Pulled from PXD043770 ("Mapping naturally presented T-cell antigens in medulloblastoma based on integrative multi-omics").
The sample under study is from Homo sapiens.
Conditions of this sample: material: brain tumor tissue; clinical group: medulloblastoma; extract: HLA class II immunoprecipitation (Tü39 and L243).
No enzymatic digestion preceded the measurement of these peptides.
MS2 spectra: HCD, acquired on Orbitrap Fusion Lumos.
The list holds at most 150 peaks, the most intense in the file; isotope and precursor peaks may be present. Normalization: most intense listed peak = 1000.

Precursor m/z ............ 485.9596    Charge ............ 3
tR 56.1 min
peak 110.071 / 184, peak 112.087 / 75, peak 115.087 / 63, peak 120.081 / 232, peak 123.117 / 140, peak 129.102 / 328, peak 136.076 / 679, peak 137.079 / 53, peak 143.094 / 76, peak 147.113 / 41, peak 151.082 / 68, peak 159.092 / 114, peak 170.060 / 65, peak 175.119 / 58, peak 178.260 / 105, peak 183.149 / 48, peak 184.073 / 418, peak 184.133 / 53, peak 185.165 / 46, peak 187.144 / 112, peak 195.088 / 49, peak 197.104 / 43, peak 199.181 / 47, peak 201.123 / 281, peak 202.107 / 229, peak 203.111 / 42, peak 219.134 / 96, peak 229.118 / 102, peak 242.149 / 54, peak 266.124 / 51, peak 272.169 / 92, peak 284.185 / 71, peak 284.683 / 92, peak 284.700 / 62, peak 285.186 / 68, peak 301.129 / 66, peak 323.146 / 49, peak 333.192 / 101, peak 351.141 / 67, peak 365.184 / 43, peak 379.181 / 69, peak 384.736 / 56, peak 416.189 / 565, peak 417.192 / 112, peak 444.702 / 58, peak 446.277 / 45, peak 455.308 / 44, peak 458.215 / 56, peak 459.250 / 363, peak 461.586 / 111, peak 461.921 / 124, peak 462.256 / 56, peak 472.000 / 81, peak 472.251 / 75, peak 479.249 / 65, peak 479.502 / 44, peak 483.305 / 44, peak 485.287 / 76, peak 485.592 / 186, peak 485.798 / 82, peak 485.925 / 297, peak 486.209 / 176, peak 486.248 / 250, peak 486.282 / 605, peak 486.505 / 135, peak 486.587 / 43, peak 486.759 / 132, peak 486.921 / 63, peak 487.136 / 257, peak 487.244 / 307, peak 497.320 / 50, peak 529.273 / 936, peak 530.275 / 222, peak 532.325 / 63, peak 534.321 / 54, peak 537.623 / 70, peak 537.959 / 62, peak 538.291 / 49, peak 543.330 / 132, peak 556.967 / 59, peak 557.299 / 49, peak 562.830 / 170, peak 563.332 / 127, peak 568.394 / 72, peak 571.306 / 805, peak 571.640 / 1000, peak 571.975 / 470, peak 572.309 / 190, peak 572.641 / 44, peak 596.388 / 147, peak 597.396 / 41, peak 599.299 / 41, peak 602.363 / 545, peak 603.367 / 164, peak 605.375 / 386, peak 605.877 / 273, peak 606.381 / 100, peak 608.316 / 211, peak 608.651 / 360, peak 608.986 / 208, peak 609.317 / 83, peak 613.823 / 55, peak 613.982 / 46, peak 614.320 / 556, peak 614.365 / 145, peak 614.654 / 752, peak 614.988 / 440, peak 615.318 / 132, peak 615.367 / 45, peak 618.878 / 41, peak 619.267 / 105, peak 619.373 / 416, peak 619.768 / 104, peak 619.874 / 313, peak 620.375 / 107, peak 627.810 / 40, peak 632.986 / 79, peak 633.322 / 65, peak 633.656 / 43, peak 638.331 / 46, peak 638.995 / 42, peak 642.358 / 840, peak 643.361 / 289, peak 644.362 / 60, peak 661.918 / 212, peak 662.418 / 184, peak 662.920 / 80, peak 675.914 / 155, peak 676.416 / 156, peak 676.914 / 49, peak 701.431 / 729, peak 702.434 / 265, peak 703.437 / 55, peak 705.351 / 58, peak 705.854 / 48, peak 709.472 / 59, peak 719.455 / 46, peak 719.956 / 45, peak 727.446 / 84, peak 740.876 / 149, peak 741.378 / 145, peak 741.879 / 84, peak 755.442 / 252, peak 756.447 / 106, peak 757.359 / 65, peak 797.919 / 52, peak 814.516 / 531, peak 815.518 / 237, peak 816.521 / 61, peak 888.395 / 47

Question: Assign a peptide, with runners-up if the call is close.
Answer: RGSDIIIVGRGIIS (99%)

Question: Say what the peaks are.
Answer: 219.13: y2; 602.36: y6; 701.43: y7; 814.52: y8; 151.08: b3 2+; 416.19: b4; 529.27: b5; 642.36: b6; 755.44: b7; 534.32: b10 2+; 562.83: b11 2+; 619.37: b12 2+; 675.91: b13 2+; 201.12: y2-H2O; 197.10: b2-NH3; 614.37: a6; 727.45: a7; 112.09: immonium R-NH3; 417.19: b4 13C; 530.28: b5 13C; 563.33: b11 2+ 13C; 603.37: y6 13C; 619.87: b12 2+ 13C; 620.38: b12 2+ 13C2; 643.36: b6 13C; 644.36: b6 13C2; 676.42: b13 2+ 13C; 676.91: b13 2+ 13C2; 702.43: y7 13C; 703.44: y7 13C2; 756.45: b7 13C; 815.52: y8 13C; 816.52: y8 13C2

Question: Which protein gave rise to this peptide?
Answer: Uridine 5'-monophosphate synthase (UMPS, P11172), residues 442 to 455.

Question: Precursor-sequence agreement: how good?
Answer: That is an error of 0.0 ppm, since the calculated m/z is 485.9596.

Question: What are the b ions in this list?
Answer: b3, b4, b5, b6, b7, b10, b11, b12 and b13.

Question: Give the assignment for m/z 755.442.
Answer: m/z 755.442, ion b7, the first 7 residues (RGSDIII), charge 1+.